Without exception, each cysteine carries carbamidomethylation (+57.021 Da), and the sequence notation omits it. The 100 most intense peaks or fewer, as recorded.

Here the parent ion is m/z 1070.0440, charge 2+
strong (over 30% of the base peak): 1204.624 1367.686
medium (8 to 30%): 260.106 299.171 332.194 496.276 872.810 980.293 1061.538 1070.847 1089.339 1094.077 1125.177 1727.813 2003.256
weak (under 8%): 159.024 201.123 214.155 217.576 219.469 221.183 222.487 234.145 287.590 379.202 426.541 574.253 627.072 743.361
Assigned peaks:
| m/z | ion |
|---|---|
| 332.194 | y3 |
| 1204.624 | y11 |
| 1367.686 | y12 |
| 299.171 | b3 |
| 496.276 | b5-NH3 |
| 214.155 | a2 |
| 1061.538 | parent-NH3++ |
| 260.106 | int MQ |
Rank 1: QLGLTMQYPEGYLEALANK, probable
Modified residues: none
Formula: C96H151N23O30S
Calculated mass: 2138.0718 Da
Mass error: +0.8 ppm
Bonds covered: 4 of 18
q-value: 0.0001
Protein's organism: Mus musculus
Residues whose order the peaks leave open: Q1-G3, L4-Q7, P9-L16, A17-K19

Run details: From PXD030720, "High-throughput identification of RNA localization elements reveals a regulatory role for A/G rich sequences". Organism: Mus musculus. Experimental condition: material: RNA pull-down eluate from differentiated neuronal cell lysate; extract: desthiobiotinylated RNA affinity purification. The digest was prepared with trypsin. Instrument | Q Exactive HF. Fragment m/z values are singly charged equivalents where a charge could be assigned, and as recorded otherwise.